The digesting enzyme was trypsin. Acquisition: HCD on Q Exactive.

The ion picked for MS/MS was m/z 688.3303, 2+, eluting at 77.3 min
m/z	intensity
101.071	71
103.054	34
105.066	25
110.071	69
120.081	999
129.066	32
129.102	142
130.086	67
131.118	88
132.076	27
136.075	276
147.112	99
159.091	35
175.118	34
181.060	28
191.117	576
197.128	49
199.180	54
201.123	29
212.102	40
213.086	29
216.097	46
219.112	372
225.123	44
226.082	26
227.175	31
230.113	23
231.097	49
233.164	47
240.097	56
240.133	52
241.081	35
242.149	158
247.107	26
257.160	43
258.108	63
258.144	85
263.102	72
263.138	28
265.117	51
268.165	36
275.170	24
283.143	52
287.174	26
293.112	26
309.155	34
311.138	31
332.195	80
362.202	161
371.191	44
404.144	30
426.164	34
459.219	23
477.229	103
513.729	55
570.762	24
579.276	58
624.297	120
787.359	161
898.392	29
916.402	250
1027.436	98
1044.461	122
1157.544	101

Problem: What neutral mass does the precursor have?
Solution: 1374.646 Da, from (m/z − 1.00728) × 2.

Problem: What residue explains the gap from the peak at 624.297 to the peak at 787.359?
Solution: Taking the difference yields 163.062, in agreement with tyrosine (Y), residue mass 163.063.

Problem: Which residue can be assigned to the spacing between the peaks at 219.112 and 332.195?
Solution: The gap amounts to 113.083; the matching residue is leucine or isoleucine (L/I) at residue mass 113.084.

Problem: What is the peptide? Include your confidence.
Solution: AFLQEYFDSQK - confident, 99%

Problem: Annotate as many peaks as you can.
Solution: 101.071 imm(Q), 120.081 imm(F), 129.102 y1-H2O, 130.086 y1-NH3, 136.075 imm(Y), 147.112 y1, 191.117 a2, 216.097 internal-SQ, 219.112 b2, 230.113 internal-QE-CO, 240.097 internal-QE-H2O, 242.149 internal-LQ, 257.160 y2-H2O, 258.108 internal-QE, 258.144 y2-NH3, 263.102 internal-FD, 265.117 internal-EY-CO, 275.170 y2, 283.143 internal-YF-CO, 293.112 internal-EY, 311.138 internal-YF, 332.195 b3, 362.202 y3, 371.191 internal-LQE, 426.164 internal-YFD, 459.219 y4-H2O, 477.229 y4, 513.729 y8-H2O²⁺, 570.762 y9-NH3²⁺, 579.276 y9²⁺, 624.297 y5, 787.359 y6, 898.392 y7-H2O, 916.402 y7, 1027.436 y8-NH3, 1044.461 y8, 1157.544 y9

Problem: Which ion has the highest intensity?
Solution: m/z 120.081 is identified as imm(F), representing the immonium ion of phenylalanine.

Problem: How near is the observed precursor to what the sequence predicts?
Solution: Taking 688.3301 as the calculated m/z, the error equals +0.3 ppm.

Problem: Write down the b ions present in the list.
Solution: b2 and b3.

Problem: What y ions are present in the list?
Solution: y1, y2, y3, y4, y5, y6, y7, y8 and y9.